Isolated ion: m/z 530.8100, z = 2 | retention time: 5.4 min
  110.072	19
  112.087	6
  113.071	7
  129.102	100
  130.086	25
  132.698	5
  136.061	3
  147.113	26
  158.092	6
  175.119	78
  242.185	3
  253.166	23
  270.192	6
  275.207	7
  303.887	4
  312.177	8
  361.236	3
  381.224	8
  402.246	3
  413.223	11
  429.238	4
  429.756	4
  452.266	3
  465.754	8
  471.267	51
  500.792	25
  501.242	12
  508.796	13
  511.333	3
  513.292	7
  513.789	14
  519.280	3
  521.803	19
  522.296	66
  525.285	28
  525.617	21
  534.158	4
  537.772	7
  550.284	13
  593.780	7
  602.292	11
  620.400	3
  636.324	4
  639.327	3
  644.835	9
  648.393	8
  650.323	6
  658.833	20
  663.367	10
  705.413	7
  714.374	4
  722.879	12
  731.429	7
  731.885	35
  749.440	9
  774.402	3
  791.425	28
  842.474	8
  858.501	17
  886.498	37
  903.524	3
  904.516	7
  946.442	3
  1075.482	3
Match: LRQLHTHR
Match confidence: almost certain
Alternatives: none
Modified residues: none
Chemical formula: C45H77N19O11
Error: +0.4 ppm
Matched intensity: 43%
Backbone bonds with an ion: 6 of 7
Species: Homo sapiens
Precursor neutral mass: 1059.605 Da
Annotation:
  110.072	19 "immonium H"
  112.087	6 "immonium R-NH3"
  113.071	7 "?"
  129.102	100 "?"
  130.086	25 "?"
  132.698	5 "?"
  136.061	3 "?"
  147.113	26 "?"
  158.092	6 "y1-NH3"
  175.119	78 "y1"
  242.185	3 "?"
  253.166	23 "b2-NH3"
  270.192	6 "b2"
  275.207	7 "?"
  303.887	4 "?"
  312.177	8 "y2"
  361.236	3 "?"
  381.224	8 "b3-NH3"
  402.246	3 "?"
  413.223	11 "y3"
  429.238	4 "?"
  429.756	4 "?"
  452.266	3 "?"
  465.754	8 "y7-NH3++"
  471.267	51 "?"
  500.792	25 "?"
  501.242	12 "?"
  508.796	13 "?"
  511.333	3 "b4"
  513.292	7 "?"
  513.789	14 "?"
  519.280	3 "?"
  521.803	19 "p-H2O++"
  522.296	66 "p-NH3++"
  525.285	28 "?"
  525.617	21 "?"
  534.158	4 "?"
  537.772	7 "?"
  550.284	13 "y4"
  593.780	7 "?"
  602.292	11 "?"
  620.400	3 "a5"
  636.324	4 "?"
  639.327	3 "?"
  644.835	9 "?"
  648.393	8 "b5"
  650.323	6 "?"
  658.833	20 "?"
  663.367	10 "y5"
  705.413	7 "?"
  714.374	4 "?"
  722.879	12 "?"
  731.429	7 "b6-H2O"
  731.885	35 "?"
  749.440	9 "b6"
  774.402	3 "y6-NH3"
  791.425	28 "y6"
  842.474	8 "?"
  858.501	17 "a7"
  886.498	37 "b7"
  903.524	3 "?"
  904.516	7 "?"
  946.442	3 "?"
  1075.482	3 "?"

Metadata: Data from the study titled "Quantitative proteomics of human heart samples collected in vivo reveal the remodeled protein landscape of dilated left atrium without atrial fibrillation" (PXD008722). Organism: Homo sapiens. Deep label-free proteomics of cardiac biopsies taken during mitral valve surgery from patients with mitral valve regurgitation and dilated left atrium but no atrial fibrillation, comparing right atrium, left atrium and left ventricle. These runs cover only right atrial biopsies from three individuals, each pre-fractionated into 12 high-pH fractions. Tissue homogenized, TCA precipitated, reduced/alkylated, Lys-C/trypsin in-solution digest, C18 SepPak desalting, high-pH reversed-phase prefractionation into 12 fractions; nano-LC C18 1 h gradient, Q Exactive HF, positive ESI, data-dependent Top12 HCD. Digestion was done with trypsin. Fragmentation | HCD.